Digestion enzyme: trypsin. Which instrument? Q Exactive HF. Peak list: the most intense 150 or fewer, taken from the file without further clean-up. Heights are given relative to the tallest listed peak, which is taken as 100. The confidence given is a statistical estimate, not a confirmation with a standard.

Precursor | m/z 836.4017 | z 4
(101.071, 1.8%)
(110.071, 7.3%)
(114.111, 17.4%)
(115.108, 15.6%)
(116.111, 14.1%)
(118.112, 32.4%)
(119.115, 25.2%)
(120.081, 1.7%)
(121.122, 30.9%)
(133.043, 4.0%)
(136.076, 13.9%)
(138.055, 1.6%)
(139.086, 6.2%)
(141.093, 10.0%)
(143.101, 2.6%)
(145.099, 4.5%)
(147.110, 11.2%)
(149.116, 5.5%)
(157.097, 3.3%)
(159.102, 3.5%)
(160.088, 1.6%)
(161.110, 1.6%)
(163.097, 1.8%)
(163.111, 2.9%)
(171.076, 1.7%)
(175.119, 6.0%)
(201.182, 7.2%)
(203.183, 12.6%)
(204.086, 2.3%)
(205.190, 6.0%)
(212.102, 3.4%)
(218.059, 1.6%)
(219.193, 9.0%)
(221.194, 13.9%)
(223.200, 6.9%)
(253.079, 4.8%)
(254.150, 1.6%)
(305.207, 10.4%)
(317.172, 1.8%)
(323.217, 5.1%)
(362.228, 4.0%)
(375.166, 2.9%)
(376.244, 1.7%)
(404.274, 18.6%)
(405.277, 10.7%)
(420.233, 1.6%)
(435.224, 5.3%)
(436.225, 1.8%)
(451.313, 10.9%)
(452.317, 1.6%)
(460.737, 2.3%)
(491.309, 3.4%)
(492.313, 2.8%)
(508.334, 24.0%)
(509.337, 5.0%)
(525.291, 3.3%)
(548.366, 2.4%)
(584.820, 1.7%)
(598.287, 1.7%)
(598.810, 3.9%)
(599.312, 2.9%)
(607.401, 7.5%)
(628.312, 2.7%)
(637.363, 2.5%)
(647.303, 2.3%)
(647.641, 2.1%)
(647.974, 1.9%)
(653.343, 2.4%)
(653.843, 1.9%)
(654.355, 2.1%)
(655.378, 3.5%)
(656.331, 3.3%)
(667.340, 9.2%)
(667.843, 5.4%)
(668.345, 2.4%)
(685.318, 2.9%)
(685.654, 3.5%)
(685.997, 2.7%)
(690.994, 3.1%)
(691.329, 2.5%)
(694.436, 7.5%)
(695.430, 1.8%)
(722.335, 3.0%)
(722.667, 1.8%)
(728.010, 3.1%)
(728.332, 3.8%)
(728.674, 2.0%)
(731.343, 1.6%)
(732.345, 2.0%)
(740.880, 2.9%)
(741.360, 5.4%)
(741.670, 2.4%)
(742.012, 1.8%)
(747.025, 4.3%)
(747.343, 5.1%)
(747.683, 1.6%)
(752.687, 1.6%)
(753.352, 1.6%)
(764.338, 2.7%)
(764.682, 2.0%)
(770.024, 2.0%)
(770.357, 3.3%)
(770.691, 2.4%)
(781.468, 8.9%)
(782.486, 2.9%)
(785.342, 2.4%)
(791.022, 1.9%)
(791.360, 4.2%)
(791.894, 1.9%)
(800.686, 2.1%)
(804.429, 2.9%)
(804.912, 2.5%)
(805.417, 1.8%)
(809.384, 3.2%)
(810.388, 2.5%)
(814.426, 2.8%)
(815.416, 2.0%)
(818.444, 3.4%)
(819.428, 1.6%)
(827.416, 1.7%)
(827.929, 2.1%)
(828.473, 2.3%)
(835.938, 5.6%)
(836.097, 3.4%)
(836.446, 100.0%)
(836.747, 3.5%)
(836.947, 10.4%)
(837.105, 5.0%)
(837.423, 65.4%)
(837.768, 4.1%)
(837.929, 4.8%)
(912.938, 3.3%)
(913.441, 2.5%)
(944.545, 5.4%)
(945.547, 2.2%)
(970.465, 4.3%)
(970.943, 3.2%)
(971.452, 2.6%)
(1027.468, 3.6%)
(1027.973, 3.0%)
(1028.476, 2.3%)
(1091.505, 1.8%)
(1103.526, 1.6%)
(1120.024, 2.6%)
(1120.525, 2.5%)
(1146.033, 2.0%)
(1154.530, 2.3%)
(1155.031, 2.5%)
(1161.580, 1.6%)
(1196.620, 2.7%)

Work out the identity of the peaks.
y1+ +K[iTRAQ8plex] = 451.313, y2+ +G = 508.334, y3+ +V = 607.401, y4+ +S = 694.436, y5+ +S = 781.468, y6+ +Y = 944.545, y8+ +GC[Carbamidomethyl] = 1161.580, b5++ = 460.737, b7+ +YI = 1196.620, b7++ = 598.810, b8++ +H = 667.340, b9++ +F = 740.880, b12++ +TQD = 912.938, b13++ +D = 970.465, b13+++ = 647.303, b14++ +N = 1027.468, b14+++ = 685.318, b15++ +Q = 1091.505, b15+++ = 728.010, b16++ +G = 1120.024, b16+++ = 747.025, y2-NH3+ = 491.309, immonium Q = 101.071, immonium H = 110.071, immonium C(cam) = 133.043, immonium Y = 136.076, reporter ion = 114.111, reporter ion = 115.108, reporter ion = 116.111, reporter ion = 118.112, reporter ion = 119.115, reporter ion = 121.122, y1+ isotope = 452.317, y2+ isotope = 509.337, b7++ isotope = 599.312, b13+++ isotope = 647.641, b13+++ 2nd isotope = 647.974, b8++ isotope = 667.843, b8++ 2nd isotope = 668.345, b14+++ isotope = 685.654, b12++ isotope = 913.441, y6+ isotope = 945.547, b14++ isotope = 1027.973, b14++ 2nd isotope = 1028.476, b16++ isotope = 1120.525

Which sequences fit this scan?
[iTRAQ8plex]-TNERDYIHFTQDDNQGC[Carbamidomethyl]YSSVGK[iTRAQ8plex]
P(correct): 99%

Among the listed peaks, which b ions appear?
b5, b7, b8, b9, b12, b13, b14, b15 and b16.

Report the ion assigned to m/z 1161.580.
That peak, m/z 1161.580, is y8+: the last 8 residues (GCYSSVGK), charge 1+.

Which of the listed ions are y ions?
y1, y2, y3, y4, y5, y6 and y8.

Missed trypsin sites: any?
1 in total, after R4.